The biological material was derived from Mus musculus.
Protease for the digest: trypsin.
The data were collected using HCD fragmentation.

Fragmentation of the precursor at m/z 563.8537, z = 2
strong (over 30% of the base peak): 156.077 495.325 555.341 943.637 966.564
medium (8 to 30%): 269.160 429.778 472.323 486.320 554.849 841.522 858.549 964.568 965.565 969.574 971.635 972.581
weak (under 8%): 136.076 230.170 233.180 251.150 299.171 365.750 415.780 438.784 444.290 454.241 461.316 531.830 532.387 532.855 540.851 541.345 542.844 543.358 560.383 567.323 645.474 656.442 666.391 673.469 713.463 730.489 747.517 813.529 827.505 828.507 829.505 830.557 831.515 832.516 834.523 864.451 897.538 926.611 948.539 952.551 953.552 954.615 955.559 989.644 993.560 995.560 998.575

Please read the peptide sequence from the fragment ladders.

Precursor m/z 563.8537, charge 2+, neutral mass 1125.693 Da.

Stepping through the y ions from the C-terminus, beginning from water plus a proton (19.018):
y1 156.077: +137.059 = H
y2 269.160: +113.083 = L/I
y4 454.241: +185.081 = a gap that could be A + N, or G + Q
y5 567.323: +113.082 = L/I
y6 666.391: +99.068 = V
Delta (MH+ - last y): 460.31 = R with the terminal +304.21

b-ion series, N-terminus onward, starting at 1.007 (a proton):
b1 461.316: +460.309 = R with the terminal +304.21
b2 560.383: +99.067 = V
b3 673.469: +113.086 = L/I
b4 730.489: +57.020 = G
b5 858.549: +128.060 = Q
b6 971.635: +113.086 = L/I
Going from the last b ion to the whole peptide (MH+ minus water): 137.05 = H

(tmtpro)-RVLGQLH matches; calculated mass 1125.694 Da. Note that the steps do not separate L from I.

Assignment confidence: 99%
Fragment annotation: y1 (156.077) | y2 (269.160) | y4 (454.241) | y5 (567.323) | y6 (666.391) | b1 (461.316) | b2 (560.383) | b3 (673.469) | b4 (730.489) | b4²⁺ (365.750) | b5 (858.549) | b5²⁺ (429.778) | b6 (971.635) | b6²⁺ (486.320) | y2-H2O (251.150) | b2-NH3 (543.358) | b3-NH3 (656.442) | b4-NH3 (713.463) | b5-NH3 (841.522) | b6-NH3 (954.615) | a2 (532.387) | a3 (645.474) | a5 (830.557) | a6 (943.637) | prec-H2O²⁺ (554.849) | prec-NH3²⁺ (555.341) | internal LGQ (299.171)